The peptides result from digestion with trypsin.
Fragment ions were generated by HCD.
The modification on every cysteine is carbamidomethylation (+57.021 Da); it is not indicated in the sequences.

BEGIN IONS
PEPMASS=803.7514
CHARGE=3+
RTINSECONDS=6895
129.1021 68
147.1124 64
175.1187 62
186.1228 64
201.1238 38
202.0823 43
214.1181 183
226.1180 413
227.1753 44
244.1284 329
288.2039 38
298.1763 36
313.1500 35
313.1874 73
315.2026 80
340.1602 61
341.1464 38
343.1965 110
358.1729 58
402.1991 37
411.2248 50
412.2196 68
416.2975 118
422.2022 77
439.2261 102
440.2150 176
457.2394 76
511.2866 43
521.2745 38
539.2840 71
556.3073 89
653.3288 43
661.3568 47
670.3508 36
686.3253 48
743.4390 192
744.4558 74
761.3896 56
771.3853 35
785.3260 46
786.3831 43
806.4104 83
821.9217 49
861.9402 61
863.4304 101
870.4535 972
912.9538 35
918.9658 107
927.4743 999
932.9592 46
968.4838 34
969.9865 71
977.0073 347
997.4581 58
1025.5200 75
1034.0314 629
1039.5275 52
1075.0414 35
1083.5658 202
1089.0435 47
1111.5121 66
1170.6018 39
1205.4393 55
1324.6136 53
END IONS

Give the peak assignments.
y1 +K at 147.11; y3 +IR at 416.30; y6 +TPE at 743.44; y10 at 1170.60; y14^2 at 821.92; y15^2 +P at 870.45; y16^2 +N at 927.47; y17^2 +V at 977.01; y18^2 +N at 1034.03; y19^2 +V at 1083.57; b3 +GSV at 244.13; b4 +V at 343.20; b5 +N at 457.24; b6 +V at 556.31; b7 +N at 670.35; b18^2 at 932.96; y1-18 at 129.10; y5-17^2 at 313.19; y15-17^2 at 861.94; y16-17^2 at 918.97; y18-17^2 at 1025.52; y19-17^2 at 1075.04; b3-18 at 226.12; b5-18 at 439.23; b5-17 at 440.22; b6-17 at 539.28; b7-17 at 653.33; a4 at 315.20; int(VN-28) at 186.12; int(VN) at 214.12; int(NPT) at 313.15; int(VNPT) at 412.22

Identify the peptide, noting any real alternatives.
GSVVNVNPTNTRPQSDTPEIRK
Certainty: high, 99%

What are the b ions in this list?
b3, b4, b5, b6, b7 and b18.

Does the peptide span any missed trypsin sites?
Missed cleavage count: 1; located after R21.

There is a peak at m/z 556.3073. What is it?
The signal at m/z 556.3073 corresponds to b6, namely the first 6 residues (GSVVNV), charge 1+.